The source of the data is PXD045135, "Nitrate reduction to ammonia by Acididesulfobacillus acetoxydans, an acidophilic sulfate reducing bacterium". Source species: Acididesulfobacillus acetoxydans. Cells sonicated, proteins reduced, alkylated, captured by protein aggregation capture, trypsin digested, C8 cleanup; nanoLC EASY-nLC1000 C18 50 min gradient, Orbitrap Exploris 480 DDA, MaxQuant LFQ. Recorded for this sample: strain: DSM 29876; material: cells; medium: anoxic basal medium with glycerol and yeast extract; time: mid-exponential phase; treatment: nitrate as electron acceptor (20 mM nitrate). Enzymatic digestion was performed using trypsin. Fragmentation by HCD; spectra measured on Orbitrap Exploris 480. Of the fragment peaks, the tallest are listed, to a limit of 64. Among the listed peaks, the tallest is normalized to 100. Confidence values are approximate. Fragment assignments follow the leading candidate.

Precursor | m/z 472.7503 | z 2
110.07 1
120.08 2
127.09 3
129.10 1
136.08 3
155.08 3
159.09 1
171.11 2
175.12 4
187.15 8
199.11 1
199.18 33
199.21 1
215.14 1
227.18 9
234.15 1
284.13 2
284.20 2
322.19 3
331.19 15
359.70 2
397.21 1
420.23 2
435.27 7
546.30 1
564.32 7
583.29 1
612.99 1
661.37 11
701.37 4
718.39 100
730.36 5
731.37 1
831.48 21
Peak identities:
187.15,a2
730.36,y5
136.08,immonium Y
120.08,immonium F
420.23,y3
234.15,y2
129.10,y1-H2O
215.14,b2
159.09,immonium W
583.29,y4
Suggested sequence: TLFYWSK (prob. 90%)
Modified residues: none; Elemental formula: C48H65N9O11; Monoisotopic mass: 943.4804 Da; Mass error: +6.0 ppm; Matched intensity: 10%; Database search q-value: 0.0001; Order not fixed by the main ion series: T1-L2, S6-K7
Looks chimeric with: ILGPELFR/2 at m/z 472.79, with y1 175.12, b2 227.18, b3 284.20, y2 322.19, y3 435.27, y4 564.32, y5 661.37, y6 718.39, y7 831.48